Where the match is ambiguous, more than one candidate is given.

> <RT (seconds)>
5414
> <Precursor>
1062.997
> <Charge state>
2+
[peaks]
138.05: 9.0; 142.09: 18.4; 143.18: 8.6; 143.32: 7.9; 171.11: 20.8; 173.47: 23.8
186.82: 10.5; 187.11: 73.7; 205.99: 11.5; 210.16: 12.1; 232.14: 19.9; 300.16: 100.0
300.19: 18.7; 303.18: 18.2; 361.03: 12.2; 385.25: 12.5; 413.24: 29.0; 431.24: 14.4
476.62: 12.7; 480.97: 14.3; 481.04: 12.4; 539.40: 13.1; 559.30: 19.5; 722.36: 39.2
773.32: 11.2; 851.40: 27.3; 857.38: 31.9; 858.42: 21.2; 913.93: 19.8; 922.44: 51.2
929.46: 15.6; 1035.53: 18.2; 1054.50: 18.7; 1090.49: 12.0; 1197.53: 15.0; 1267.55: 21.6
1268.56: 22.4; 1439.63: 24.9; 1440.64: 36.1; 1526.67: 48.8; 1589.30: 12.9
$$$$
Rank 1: IGELK(cm)SGDAC(cm)IAEYQQAGR, moderate, 75%
Precursor neutral mass: 2123.979 Da
Ions assigned:
232.14 y2
303.18 y3
431.24 y4
559.30 y5
722.36 y6
851.40 y7
922.44 y8
1035.53 y9
1439.63 y13
1526.67 y14
171.11 b2
300.16 b3
413.24 b4
858.42 b8
929.46 b9
1090.49 b10
385.25 a4
1054.50 p-NH3++
300.19 int(LK(cm))
1440.64 y13 iso1

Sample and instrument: Species: Homo sapiens. Digestion was done with trypsin. Analysis was carried out on Orbitrap Fusion.